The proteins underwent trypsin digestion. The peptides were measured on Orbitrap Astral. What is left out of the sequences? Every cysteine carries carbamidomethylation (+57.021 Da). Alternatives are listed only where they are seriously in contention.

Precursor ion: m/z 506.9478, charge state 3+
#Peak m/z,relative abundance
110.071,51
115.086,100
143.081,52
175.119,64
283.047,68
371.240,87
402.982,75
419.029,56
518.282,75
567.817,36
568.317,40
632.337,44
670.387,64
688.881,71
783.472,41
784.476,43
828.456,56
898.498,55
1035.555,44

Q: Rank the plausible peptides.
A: AAIEVHDIGLEPVR
Chance of being right: 0.99

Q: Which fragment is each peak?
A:
y1 +R: 175.119
y3 +PV: 371.240
y6 +GLE: 670.387
y7 +I: 783.472
y8 +D: 898.498
y9 +H: 1035.555
y9++: 518.282
y10++ +V: 567.817
y11++ +E: 632.337
y12++ +I: 688.881
b2 +AA: 143.081
a2: 115.086
immonium H: 110.071
y10++ 13C: 568.317

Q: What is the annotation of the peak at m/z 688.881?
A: m/z 688.881 is y12++: the last 12 residues (IEVHDIGLEPVR), charge 2+.

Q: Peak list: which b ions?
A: b2.